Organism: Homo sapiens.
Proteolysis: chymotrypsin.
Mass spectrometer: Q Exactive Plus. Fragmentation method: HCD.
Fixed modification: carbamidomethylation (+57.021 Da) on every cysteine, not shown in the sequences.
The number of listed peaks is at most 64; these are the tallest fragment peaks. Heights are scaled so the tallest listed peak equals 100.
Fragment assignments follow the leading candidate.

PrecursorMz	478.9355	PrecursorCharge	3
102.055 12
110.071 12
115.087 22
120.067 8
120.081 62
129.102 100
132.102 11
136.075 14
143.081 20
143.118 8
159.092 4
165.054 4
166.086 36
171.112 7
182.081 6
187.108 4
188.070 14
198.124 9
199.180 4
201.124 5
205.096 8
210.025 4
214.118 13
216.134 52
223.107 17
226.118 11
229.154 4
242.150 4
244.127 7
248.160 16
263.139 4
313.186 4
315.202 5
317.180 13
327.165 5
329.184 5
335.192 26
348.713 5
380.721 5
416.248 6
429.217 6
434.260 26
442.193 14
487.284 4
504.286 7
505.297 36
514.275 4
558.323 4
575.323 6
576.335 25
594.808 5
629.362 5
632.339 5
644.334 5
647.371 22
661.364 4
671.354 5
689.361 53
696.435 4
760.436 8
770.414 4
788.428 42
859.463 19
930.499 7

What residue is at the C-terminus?
Residue: threonine (T).

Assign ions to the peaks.
120.07 [y1], 248.16 [y2], 335.19 [y3], 434.26 [y4], 505.30 [y5], 576.34 [y6], 647.37 [y7], 244.13 [b2], 504.29 [b4], 575.32 [b5], 632.34 [b6], 689.36 [b7], 788.43 [b8], 859.46 [b9], 930.50 [b10], 102.06 [y1-18], 317.18 [y3-18], 159.09 [y3-18^2], 416.25 [y4-18], 487.28 [y5-18], 558.32 [y6-18], 629.36 [y7-18], 226.12 [b2-18], 671.35 [b7-18], 770.41 [b8-18], 216.13 [a2], 661.36 [a7], 760.44 [a8], 115.09 [AA-28 internal], 143.08 [AA internal], 143.12 [VA-28 internal], 171.11 [VA internal], 187.11 [VS internal], 214.12 [GGV internal], 242.15 [LAG internal], 313.19 [VAAA internal], 315.20 [VSK internal], 329.18 [AAVS internal], 120.08 [immonium F]

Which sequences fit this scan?
1. KDFLAGGVAAAVSKT, 0.99